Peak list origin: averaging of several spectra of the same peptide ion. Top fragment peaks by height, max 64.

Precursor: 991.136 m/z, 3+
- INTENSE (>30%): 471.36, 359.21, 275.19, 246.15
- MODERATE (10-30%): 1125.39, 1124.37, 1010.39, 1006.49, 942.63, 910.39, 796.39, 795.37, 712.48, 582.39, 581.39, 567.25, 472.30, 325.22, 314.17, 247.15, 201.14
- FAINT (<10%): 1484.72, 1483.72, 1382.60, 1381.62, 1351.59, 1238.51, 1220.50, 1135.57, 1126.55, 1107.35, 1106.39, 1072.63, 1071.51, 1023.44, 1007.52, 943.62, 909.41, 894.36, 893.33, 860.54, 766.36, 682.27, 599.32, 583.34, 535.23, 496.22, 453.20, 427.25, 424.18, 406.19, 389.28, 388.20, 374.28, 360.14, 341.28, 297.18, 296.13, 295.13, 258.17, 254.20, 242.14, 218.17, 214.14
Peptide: MNIIN(deam)GGEHADNNVDIQEFM(ox)IQPVGAK
Probability: 0.60
Not ruled out: MNIINGGEHADNN(deam)VDIQEFM(ox)IQPVGAK (0.25); MNIINGGEHADN(deam)NVDIQEFM(ox)IQPVGAK (0.10)
Protein's organism: Escherichia coli
Ions assigned, taking the likeliest candidate:
y2-NH3	201.14
b2	246.15
y3-NH3	258.17
y3	275.19
b3-H2O	341.28
b3	359.21
b3 iso1	360.14
y4	374.28
y5	471.36
y6-H2O	581.39
y6-NH3	582.39
y6-NH3 iso1	583.34
y6	599.32
b13-H2O 2+	682.27
y7	712.48
y9	1006.49
y9 iso1	1007.52
y19 2+	1071.51
y10	1135.57
b13	1381.62
b13 iso1	1382.60

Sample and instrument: The sample was taken from Escherichia coli. MS/MS fragmentation: HCD. Fragments were measured at unit resolution, so match them within 0.5 m/z.